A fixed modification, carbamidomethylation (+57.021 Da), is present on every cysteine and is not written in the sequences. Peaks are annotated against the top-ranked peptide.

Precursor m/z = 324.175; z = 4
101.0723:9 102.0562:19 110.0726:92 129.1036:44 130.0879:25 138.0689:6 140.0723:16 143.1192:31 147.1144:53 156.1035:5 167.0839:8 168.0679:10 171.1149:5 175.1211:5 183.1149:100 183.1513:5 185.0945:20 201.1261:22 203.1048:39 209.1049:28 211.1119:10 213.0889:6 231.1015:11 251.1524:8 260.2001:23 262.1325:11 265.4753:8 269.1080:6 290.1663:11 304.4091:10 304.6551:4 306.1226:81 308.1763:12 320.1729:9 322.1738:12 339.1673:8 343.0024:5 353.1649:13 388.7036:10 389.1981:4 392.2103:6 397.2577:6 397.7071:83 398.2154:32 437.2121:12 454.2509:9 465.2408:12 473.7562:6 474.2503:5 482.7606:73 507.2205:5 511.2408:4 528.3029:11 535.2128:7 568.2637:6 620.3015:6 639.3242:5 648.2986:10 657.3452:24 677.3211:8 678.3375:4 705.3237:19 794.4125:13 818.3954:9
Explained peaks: 102.06 is a1, 129.10 is y1-18, 130.09 is y1-17, 147.11 is y1, 260.20 is y2, 392.21 is y7-18^2, 473.76 is y8-18^2, 482.76 is y8^2, 677.32 is b6
Ranking: {"(ac)-SSLYPSLEDLK": 0.55, "another sequence or form": 0.45}

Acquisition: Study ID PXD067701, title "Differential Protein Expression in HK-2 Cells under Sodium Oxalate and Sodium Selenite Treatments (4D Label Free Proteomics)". The origin of the sample is Homo sapiens. Recorded for this sample: strain: HK-2; material: cells; treatment: sodium oxalate. The protease used was trypsin. Note that the data were acquired on Q Exactive with HCD fragmentation.